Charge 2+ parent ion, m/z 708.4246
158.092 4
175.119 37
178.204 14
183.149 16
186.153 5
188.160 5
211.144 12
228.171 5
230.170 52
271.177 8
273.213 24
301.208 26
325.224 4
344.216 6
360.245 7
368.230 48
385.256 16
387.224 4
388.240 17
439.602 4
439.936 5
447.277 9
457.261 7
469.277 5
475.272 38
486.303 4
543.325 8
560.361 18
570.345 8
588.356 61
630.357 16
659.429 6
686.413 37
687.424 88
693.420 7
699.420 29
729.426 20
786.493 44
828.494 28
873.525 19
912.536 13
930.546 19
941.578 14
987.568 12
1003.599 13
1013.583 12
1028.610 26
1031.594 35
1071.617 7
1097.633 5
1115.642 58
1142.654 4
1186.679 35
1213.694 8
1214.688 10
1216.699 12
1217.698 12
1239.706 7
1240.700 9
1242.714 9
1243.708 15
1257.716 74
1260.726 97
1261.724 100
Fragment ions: {"158.092": "y1-NH3", "175.119": "y1", "183.149": "internal PI-CO", "211.144": "internal PI", "230.170": "tag ion", "271.177": "y2-NH3", "273.213": "a1", "301.208": "b1", "360.245": "a2", "368.230": "y3-NH3", "385.256": "y3", "387.224": "internal SSIV", "388.240": "b2", "447.277": "a3", "457.261": "b3-H2O", "469.277": "y4-NH3", "475.272": "b3", "486.303": "y4", "543.325": "y5", "560.361": "a4", "570.345": "b4-H2O", "588.356": "b4", "630.357": "y6", "659.429": "a5", "687.424": "b5", "699.420": "prec-H2O++", "729.426": "y7", "786.493": "b6", "828.494": "y8", "873.525": "b7", "912.536": "b8-H2O", "930.546": "b8", "941.578": "y9", "1003.599": "a9", "1013.583": "b9-H2O", "1028.610": "y10", "1031.594": "b9", "1097.633": "y11-H2O", "1115.642": "y11"}
Sequences that fit: {"(+229.16)-ASSIVVSGTPIR": "99%"}
PTMs: a TMT 6/10/11-plex tag on the N-terminus
Molecular formula: C59[13C]4H111N16[15N]O19
Theoretical neutral mass: 1414.8347 Da
Precursor error: -0.0 ppm
Matched intensity: 63%
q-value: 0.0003
Residues the ladder does not order: P10-I11

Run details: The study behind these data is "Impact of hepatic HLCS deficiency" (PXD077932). Biological source: Mus musculus. Sample conditions: run type: fraction series; material: liver; genotype: Hlcs floxed; time: 24 h fasted; tmt mix: eGFP-injected control and iCre-injected Hlcs liver knockout; fraction: 3. enzyme=trypsin. Mass spectrometer: Orbitrap Fusion Lumos. Fragmentation method: HCD.